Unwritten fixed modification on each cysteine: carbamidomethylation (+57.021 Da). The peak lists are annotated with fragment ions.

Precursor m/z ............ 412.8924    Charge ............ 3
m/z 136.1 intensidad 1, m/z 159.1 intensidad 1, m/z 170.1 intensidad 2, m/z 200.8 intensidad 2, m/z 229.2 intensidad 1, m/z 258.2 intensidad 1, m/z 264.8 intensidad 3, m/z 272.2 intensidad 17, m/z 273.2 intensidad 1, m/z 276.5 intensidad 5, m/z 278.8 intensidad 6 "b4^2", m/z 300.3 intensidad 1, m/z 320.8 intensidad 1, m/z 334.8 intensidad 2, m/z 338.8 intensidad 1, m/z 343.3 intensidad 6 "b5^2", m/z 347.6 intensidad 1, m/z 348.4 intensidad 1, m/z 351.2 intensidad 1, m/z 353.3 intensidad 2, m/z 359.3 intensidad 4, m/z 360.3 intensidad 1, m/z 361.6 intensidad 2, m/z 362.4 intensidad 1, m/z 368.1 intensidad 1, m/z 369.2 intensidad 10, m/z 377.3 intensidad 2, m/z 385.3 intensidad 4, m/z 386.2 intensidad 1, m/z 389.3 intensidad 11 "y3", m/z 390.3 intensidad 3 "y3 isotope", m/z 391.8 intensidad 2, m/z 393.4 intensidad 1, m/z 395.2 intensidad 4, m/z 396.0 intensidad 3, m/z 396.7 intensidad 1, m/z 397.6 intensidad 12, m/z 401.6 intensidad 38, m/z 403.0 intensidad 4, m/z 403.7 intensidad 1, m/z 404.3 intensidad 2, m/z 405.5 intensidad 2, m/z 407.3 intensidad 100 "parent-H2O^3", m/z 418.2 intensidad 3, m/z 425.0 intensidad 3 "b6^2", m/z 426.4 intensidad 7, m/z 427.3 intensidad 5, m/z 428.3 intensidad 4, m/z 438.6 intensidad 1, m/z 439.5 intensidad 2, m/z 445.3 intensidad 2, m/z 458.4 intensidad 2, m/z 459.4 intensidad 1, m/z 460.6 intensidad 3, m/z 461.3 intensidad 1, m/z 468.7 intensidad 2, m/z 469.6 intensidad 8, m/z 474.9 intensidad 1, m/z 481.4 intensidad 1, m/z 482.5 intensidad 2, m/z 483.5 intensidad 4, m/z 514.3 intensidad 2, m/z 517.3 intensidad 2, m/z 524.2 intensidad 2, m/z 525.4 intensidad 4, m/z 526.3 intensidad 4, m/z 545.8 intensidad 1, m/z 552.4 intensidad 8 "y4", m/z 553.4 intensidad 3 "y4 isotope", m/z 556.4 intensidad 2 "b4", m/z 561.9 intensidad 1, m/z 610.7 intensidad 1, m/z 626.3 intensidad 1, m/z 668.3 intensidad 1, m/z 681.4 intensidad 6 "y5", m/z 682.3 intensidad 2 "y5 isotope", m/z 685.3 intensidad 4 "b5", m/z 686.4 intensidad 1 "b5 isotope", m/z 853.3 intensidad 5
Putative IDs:
1. KWIQEYLEK, probability 99%
Mass error: +0.3 ppm
Share of listed intensity explained: 41%
Cleavages seen: 3 of 8
Species: Homo sapiens

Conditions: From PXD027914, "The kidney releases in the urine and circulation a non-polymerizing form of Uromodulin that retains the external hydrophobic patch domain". Species of origin: Homo sapiens. Sample details: method: Orbitrap Fusion Lumos, trypsin digest, CID. Digested with trypsin. Ion dissociation was performed by CID. The fragment scans are low resolution (about ±0.5 m/z).